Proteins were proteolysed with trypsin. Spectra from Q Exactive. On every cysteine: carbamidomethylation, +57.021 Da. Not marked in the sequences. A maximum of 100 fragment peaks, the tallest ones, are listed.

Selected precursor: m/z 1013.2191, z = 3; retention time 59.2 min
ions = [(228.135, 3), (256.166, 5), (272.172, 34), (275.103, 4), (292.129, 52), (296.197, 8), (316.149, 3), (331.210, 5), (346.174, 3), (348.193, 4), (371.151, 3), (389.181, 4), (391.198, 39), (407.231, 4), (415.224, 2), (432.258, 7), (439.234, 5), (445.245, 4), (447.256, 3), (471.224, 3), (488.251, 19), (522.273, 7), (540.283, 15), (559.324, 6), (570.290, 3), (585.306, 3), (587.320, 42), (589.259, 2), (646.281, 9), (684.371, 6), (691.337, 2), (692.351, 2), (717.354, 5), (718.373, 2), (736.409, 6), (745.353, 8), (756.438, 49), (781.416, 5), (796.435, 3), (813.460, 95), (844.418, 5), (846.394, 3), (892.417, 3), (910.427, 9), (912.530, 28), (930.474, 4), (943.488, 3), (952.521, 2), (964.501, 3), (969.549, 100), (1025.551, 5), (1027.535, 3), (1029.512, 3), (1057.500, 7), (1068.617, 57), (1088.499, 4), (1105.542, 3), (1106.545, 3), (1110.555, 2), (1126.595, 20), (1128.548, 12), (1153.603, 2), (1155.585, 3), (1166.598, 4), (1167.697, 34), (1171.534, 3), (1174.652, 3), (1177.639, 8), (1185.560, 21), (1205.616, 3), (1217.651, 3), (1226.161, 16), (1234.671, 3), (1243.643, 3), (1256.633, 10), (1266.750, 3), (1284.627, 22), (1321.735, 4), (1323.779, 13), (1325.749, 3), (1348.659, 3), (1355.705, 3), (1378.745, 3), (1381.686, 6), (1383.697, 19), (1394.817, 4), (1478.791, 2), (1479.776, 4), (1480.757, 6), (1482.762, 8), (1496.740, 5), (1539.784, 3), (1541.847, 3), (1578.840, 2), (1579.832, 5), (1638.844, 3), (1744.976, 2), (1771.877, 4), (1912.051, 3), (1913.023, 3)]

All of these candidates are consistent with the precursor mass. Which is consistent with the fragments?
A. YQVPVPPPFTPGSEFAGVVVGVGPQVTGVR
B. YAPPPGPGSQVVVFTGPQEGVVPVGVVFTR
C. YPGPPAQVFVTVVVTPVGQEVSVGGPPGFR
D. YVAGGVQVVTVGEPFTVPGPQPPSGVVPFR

A, i.e. YQVPVPPPFTPGSEFAGVVVGVGPQVTGVR.

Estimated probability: 0.90
Peak labels: y10 969.55 | y8 813.46 | y11 1068.62 | b2 292.13 | y7 756.44 | b5 587.32 | b3 391.20 | y12 1167.70 | y9 912.53 | b10 1126.60 | b4 488.25 | y25++ 1226.16 | int(PPPFT) 540.28 | y14 1323.78 | int(VPV) 296.20 | y24++ 1177.64 | y4 432.26 | a5 559.32 | b6 684.37 | int(PPPF) 439.23 | b9 1025.55 | int(GVV) 256.17 | b7 781.42 | y3 331.21 | b14 1496.74 | b17 1771.88 | y15 1394.82 | y8++ 407.23 | b2-NH3 275.10 | y20 1912.05 | y13 1266.75 | y8-NH3 796.44 | b4-NH3 471.22 | int(QV) 228.14 | b5-NH3 570.29 | y25-NH3++ 1217.65 | int(PGSEFA) 589.26 | y10-NH3 952.52